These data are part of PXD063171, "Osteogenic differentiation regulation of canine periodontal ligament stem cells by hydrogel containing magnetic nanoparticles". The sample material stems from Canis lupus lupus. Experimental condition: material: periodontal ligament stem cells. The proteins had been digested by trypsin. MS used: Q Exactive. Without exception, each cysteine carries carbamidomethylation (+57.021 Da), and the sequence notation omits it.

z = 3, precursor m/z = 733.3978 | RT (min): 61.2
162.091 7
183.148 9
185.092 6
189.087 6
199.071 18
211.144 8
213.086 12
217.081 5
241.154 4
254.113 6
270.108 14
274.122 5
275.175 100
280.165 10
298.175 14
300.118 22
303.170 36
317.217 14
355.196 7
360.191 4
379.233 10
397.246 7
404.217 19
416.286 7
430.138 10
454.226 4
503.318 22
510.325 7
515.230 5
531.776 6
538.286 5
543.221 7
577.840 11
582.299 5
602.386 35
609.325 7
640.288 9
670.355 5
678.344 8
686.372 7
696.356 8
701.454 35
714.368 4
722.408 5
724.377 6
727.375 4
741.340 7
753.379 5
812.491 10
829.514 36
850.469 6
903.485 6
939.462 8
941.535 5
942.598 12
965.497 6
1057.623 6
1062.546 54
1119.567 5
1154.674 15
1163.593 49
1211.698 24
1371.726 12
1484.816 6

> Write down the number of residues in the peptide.
Number of residues: 21.

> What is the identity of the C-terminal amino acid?
K, that is, lysine.

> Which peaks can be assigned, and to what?
mz,ion
317.22,y3
416.29,y4
503.32,y5
602.39,y6
701.45,y7
829.51,y8
942.60,y9
1057.62,y10
1154.67,y11
577.84,y11++
1211.70,y12
1371.73,y13
686.37,y13++
1484.82,y14
217.08,b2
714.37,b7
812.49,y8-NH3
199.07,b2-H2O
300.12,b3-H2O
696.36,b7-H2O
189.09,a2
270.11,internal GPD
280.17,internal PLS-H2O
298.18,internal PLS
397.25,internal PLSV
430.14,internal CGPD
454.23,internal PDIQ
510.33,internal PLSVL
670.36,internal PLSVLC

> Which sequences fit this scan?
DTTPLSVLCGPDIQVVSVGIK
Confidence: near certain
Competing matches: nothing close

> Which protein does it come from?
Collagen alpha-1(VI) chain (COL6A1, A0A8C0Z1U8), residues 736 to 756.

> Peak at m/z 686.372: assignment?
m/z 686.372 is identified as y13++, representing the last 13 residues (CGPDIQVVSVGIK), charge 2+.